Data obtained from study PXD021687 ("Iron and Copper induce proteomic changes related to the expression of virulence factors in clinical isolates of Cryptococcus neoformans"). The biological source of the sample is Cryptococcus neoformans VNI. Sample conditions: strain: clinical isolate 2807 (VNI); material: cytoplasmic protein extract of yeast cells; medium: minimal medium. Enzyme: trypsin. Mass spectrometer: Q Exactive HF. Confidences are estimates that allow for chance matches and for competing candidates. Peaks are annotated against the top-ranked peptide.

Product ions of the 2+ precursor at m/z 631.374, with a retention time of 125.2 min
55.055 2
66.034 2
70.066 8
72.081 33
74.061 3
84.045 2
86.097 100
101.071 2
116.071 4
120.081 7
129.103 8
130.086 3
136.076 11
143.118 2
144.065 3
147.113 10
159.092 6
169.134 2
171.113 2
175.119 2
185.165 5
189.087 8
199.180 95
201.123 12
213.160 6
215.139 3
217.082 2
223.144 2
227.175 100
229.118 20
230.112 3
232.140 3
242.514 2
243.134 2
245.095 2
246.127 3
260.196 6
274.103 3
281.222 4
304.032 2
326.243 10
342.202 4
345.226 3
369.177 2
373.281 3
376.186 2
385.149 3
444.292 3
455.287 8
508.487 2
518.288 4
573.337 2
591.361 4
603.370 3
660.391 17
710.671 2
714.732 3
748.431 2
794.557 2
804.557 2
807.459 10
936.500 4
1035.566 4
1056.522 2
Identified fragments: 147.113 -> y1 +K, 260.196 -> y2 +L, 373.281 -> y3 +I, 603.370 -> y5 +TE, 660.391 -> y6 +G, 807.459 -> y7 +F, 936.500 -> y8 +E, 1035.566 -> y9 +V, 518.288 -> y9²⁺, 227.175 -> b2 +LL, 326.243 -> b3 +V, 455.287 -> b4 +E, 129.103 -> y1-H2O, 130.086 -> y1-NH3, 199.180 -> a2, 185.165 -> internal-LV-CO, 201.123 -> internal-VE-CO, 213.160 -> internal-LV, 215.139 -> internal-EI-CO, 229.118 -> internal-VE, 243.134 -> internal-EI, 342.202 -> internal-LVE, 376.186 -> internal-VEF, 72.081 -> V immonium, 74.061 -> T immonium, 84.045 -> E-H2O immonium, 86.097 -> L/I immonium, 120.081 -> F immonium
Peptide call: LLVEFGTEILK - very high, 99%
Mods: none
Formula: C60H100N12O17
Backbone bonds with an ion: 8 of 10
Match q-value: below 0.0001
Organism: Cryptococcus neoformans
Precursor neutral mass: 1260.733 Da